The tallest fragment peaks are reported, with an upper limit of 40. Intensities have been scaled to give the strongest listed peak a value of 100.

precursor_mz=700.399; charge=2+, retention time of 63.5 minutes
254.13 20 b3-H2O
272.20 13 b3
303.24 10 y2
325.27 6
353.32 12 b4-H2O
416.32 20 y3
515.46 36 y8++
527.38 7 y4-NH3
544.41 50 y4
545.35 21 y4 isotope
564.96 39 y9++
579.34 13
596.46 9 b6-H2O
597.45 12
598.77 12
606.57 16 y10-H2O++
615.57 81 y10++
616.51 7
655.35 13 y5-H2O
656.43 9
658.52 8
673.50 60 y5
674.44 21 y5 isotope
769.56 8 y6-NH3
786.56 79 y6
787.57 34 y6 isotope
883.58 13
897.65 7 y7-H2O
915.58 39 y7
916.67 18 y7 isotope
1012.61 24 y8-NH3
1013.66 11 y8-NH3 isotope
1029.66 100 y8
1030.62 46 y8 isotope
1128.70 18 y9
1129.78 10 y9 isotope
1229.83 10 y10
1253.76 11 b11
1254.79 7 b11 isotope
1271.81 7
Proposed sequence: GLTVNELEQLRK
Assignment confidence: secure
Also possible: none found
PTMs: none; Molecular formula: C60H106N18O20; Theoretical neutral mass: 1398.7831 Da; Share of listed intensity explained: 91%; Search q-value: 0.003; From protein: Large ribosomal subunit protein uL10 (rplJ, Q5ZZR9); Residues: 50-61; Species: Mesomycoplasma hyopneumoniae; Neutral mass: 1398.783 Da; Order not fixed by the main ion series: G1-L2

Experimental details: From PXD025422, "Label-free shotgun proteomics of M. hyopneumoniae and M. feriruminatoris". The study covers Mesomycoplasma hyopneumoniae 232 and Mycoplasma feriruminatoris. Sample conditions: strain: 232; material: cells; medium: Hayflick medium without glucose with 0.5% sodium pyruvate; time: 48 h growth. Protease for the digest: trypsin. Instrument used: LTQ Orbitrap Velos. Fragmentation used: CID. Low-resolution MS/MS; allow 0.5 m/z on fragment masses.